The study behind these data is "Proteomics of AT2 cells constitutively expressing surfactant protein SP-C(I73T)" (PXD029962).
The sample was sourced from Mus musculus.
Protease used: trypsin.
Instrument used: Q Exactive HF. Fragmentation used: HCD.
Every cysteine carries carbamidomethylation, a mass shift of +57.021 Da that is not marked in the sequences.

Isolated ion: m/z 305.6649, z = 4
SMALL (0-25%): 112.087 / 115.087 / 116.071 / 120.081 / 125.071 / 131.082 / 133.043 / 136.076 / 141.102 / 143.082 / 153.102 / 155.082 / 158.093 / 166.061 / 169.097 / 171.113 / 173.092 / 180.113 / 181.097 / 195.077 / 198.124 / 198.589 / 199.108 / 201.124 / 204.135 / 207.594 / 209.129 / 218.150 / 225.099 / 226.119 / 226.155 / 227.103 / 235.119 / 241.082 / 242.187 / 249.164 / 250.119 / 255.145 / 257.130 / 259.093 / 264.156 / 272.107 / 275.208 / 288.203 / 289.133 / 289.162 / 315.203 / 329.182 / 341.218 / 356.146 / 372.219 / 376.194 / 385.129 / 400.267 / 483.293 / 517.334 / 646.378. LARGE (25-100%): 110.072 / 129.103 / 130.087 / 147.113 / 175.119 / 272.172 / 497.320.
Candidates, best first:
#1 KCSTPEEIKK - 0.90
Mods: only the fixed ones; Molecular formula: C51H90N14O18S; Monoisotopic mass: 1218.6278 Da; Share of listed intensity explained: 31%; Backbone bonds with an ion: 6 of 9; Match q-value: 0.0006; Protein: Destrin (Dstn, Q9R0P5); Protein positions: 22-31; Protein's organism: Mus musculus
Fragment ions: 129.103 y(1)-H2O, 130.087 y(1)-NH3, 133.043 immonium C(cam), 147.113 y(1), 272.107 b(2)-NH3, 275.208 y(2), 289.133 b(2), 372.219 y(6)^2, 517.334 y(4), 646.378 y(5)